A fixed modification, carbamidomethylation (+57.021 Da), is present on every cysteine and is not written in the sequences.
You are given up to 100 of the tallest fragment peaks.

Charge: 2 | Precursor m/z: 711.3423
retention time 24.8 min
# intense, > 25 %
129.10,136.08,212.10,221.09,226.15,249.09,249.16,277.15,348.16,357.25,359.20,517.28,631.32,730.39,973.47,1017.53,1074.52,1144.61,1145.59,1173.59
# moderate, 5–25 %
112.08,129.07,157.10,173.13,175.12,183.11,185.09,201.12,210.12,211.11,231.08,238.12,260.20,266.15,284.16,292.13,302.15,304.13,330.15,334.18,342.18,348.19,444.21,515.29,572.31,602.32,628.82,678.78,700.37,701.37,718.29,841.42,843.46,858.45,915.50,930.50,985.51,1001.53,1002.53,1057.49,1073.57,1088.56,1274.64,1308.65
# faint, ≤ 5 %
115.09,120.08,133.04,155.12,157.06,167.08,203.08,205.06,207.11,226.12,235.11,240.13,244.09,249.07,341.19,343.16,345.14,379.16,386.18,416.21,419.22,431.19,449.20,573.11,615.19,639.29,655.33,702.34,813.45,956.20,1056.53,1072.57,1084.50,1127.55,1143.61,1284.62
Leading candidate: M[+15.9949]TVTDQVNCPKL - very high, 99%
Modified residues: oxidation on M1
Bond coverage: 10 of 11
Taxon: Homo sapiens
Precursor neutral mass: 1420.670 Da
Residues the ladder does not order: K11-L12
Peak labels: 260.20 is y2; 357.25 is y3; 517.28 is y4; 631.32 is y5; 730.39 is y6; 858.45 is y7; 973.47 is y8; 1074.52 is y9; 1173.59 is y10; 1274.64 is y11; 249.09 is b2; 348.16 is b3; 449.20 is b4; 841.42 is y7-NH3; 1057.49 is y9-NH3; 628.82 is y11-H2O²⁺; 185.09 is b2-CH4SO; 231.08 is b2-H2O; 284.16 is b3-CH4SO; 330.15 is b3-H2O; 431.19 is b4-H2O; 221.09 is a2; 702.34 is precursor-H2O²⁺; 342.18 is QVN internal; 343.16 is DQV internal; 345.14 is TDQ internal; 444.21 is VTDQ internal; 133.04 is immonium C(cam)

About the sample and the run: Derived from Homo sapiens. Sample conditions: material: urine; clinical group: healthy; extract: protein fraction (ultrafiltration retentate, digested); fraction: fraction 3-5; method: LC-MS/MS, Q Exactive. Fragmentation: HCD.